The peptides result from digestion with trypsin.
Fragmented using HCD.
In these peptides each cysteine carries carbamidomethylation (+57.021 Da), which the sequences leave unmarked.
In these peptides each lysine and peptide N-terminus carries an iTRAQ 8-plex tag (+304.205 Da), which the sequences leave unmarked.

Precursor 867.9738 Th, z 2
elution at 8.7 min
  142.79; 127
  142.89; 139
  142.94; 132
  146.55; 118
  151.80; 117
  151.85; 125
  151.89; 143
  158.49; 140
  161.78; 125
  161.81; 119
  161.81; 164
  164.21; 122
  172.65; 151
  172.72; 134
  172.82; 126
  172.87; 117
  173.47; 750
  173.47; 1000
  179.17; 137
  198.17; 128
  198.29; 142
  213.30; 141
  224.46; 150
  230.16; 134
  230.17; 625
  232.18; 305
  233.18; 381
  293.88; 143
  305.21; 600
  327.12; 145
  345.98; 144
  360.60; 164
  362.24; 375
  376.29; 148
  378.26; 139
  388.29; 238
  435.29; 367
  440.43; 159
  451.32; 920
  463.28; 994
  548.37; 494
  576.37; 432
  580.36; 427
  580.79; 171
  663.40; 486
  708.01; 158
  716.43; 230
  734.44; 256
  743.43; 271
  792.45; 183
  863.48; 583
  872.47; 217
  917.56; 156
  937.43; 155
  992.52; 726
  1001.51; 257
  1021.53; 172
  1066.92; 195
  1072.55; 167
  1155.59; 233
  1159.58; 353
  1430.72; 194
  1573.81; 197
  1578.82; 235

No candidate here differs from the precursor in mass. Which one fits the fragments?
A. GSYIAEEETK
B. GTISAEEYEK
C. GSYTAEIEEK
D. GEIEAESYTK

Best fit: B

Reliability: very strong, 99%
Identified fragments: whole tag at 305.21; b1 at 362.24; a2 at 435.29; y1 at 451.32; b2 at 463.28; a3 at 548.37; b3 at 576.37; y2 at 580.36; b4 at 663.40; b5-H2O at 716.43; b5 at 734.44; y3 at 743.43; b6 at 863.48; y4 at 872.47; b7 at 992.52; y5 at 1001.51; y6 at 1072.55; b8 at 1155.59; y7 at 1159.58